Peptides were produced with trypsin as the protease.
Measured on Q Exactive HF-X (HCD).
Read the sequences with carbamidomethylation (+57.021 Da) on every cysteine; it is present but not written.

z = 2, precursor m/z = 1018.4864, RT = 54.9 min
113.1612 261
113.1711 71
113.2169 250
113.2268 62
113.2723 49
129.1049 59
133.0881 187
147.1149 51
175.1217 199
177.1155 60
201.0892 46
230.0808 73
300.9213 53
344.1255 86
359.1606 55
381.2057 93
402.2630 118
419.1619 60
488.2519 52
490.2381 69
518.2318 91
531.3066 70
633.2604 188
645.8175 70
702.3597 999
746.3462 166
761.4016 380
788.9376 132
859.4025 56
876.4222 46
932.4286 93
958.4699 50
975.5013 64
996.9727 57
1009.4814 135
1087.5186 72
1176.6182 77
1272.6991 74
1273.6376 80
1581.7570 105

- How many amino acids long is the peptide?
  Peptide length = 17 residues.

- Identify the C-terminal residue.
  Arginine, written R.

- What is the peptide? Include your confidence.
  (-17.03)-QYSGVDLWEVDTEEARR (confidence 99%)

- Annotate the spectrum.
  702.3597 y11^2+
761.4016 y6
175.1217 y1
633.2604 b6
746.3462 b7
1009.4814 parent-18^2+
402.2630 y3
932.4286 b8
518.2318 b5
344.1255 b3-18
1087.5186 y9-17
531.3066 y4
645.8175 y10^2+
490.2381 a5
975.5013 y8
419.1619 b4
859.4025 y7-17
359.1606 int. SGVD
488.2519 y8^2+
958.4699 y8-17
201.0892 int. EA
876.4222 y7